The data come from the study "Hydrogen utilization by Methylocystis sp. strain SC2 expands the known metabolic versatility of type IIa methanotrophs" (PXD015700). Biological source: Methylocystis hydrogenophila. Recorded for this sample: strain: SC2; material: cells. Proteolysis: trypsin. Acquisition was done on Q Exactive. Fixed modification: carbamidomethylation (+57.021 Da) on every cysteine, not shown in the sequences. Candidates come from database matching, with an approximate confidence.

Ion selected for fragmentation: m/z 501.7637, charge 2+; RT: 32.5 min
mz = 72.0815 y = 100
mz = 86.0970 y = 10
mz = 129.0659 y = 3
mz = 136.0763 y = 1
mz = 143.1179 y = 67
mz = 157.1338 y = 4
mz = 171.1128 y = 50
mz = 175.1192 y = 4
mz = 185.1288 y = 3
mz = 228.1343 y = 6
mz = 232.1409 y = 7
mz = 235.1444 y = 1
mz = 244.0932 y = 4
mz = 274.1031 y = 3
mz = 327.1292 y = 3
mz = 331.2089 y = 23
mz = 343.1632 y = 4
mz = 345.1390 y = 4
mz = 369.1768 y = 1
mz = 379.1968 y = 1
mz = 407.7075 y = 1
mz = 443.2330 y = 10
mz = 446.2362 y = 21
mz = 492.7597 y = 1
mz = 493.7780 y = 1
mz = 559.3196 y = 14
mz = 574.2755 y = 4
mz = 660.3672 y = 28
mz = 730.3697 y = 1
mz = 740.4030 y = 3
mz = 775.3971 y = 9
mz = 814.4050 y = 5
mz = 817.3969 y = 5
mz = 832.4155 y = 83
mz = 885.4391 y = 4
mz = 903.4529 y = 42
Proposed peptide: VAGDTIDVGR
Assignment confidence: firm
Other contenders: -
Modifications: none | Elemental formula: C41H71N13O16 | Monoisotopic mass: 1001.5142 Da | Precursor mass error: -1.3 ppm | Matched intensity: 93% | Backbone bonds with an ion: 9 of 9 | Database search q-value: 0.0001 | Protein: Glyceraldehyde-3-phosphate dehydrogenase (LMG27198_00250, A0A9W6GPD3) | Protein positions: 62-71
Ion assignments: {"imm. V": 72.0815, "imm. L/I": 86.0970, "internal AG": 129.0659, "a2": 143.1179, "b2": 171.1128, "y1": 175.1192, "b3": 228.1343, "y2": 232.1409, "internal AGD": 244.0932, "internal GDT": 274.1031, "y3": 331.2089, "b4": 343.1632, "internal AGDT": 345.1390, "y7-H2O 2+": 379.1968, "y8-H2O 2+": 407.7075, "y4": 446.2362, "precursor-H2O 2+": 492.7597, "y5": 559.3196, "y6": 660.3672, "y7": 775.3971, "y8-H2O": 814.4050, "y8": 832.4155, "y9-H2O": 885.4391, "y9": 903.4529}